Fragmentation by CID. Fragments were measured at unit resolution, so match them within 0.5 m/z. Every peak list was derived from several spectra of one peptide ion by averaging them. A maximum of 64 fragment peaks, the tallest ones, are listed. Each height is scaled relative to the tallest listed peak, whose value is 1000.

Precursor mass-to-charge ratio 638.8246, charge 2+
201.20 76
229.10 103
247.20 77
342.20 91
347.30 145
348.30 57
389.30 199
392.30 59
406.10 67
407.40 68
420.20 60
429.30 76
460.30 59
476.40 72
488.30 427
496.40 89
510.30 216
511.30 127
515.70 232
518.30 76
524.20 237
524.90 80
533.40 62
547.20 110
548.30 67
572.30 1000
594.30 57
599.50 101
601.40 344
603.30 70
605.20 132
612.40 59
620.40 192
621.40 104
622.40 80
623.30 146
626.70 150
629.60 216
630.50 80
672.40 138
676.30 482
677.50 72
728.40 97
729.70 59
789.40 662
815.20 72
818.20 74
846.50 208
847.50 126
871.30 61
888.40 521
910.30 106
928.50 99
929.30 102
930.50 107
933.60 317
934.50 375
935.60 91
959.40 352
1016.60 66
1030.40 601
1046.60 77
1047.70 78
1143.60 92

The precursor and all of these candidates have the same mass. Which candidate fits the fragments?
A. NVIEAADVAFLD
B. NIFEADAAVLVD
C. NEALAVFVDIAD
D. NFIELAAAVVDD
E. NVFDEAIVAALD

Option E. Matched b and y ion counts: 3 for A, 1 for B, 2 for C, 4 for D and 13 for E.

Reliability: 0.99
Fragment ions:
229.10: y2-H2O
247.20: y2
389.30: y4
476.40: b4
488.30: y5
601.40: y6
605.20: b5
672.40: y7
676.30: b6
789.40: b7
888.40: b8
959.40: b9
1030.40: b10
1143.60: b11